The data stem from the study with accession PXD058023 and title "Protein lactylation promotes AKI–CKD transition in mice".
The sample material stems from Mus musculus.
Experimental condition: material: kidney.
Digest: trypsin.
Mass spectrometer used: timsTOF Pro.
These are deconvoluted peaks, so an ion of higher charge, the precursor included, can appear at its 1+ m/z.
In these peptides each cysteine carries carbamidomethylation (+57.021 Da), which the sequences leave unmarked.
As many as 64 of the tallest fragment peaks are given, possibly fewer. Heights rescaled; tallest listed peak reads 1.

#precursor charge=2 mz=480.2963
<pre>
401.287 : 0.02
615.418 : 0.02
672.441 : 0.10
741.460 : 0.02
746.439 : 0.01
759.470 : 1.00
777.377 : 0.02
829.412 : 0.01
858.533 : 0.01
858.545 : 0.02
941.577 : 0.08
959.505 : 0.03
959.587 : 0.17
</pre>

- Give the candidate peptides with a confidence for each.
  #1 TVSGK[+86.0368]ILR: very likely, 90%

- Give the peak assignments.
  y6+	759.470
precursor+	959.587
y5+	672.441
y7+	858.545
y4+	615.418
y6-H2O+	741.460
y3+	401.287

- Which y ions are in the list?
  y3, y4, y5, y6 and y7.

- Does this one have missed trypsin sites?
  No.